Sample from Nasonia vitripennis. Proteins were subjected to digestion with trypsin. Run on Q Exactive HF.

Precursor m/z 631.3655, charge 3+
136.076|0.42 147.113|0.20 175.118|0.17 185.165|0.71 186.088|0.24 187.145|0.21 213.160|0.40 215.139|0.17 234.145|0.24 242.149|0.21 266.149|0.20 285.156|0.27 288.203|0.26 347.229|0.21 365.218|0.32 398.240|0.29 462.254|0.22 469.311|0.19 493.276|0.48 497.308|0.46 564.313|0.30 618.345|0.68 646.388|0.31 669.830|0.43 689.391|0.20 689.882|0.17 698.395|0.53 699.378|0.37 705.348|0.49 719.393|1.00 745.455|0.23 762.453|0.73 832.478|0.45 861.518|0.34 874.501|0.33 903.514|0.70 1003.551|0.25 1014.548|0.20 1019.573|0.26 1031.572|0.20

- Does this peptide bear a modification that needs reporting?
  No, nothing to report.

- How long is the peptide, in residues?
  A total of 19 residues.

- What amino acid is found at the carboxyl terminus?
  Lysine [K].

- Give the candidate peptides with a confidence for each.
  1. LVGQVPPAVQALTGVDLSK: firm

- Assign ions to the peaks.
  * 147.113 = y1
* 185.165 = a2
* 186.088 = internal GQ
* 187.145 = internal LT-CO
* 213.160 = b2
* 215.139 = internal LT
* 234.145 = y2
* 266.149 = internal PPA
* 285.156 = internal VGQ
* 347.229 = y3
* 365.218 = internal VPPA
* 398.240 = b4
* 462.254 = y4
* 469.311 = a5
* 493.276 = internal PPAVQ
* 497.308 = b5
* 564.313 = internal PPAVQA
* 618.345 = y6
* 689.391 = y14-H2O 2+
* 689.882 = y14-NH3 2+
* 698.395 = y14 2+
* 719.393 = y7
* 762.453 = b8
* 832.478 = y8
* 861.518 = b9
* 903.514 = y9
* 1014.548 = y10-NH3
* 1031.572 = y10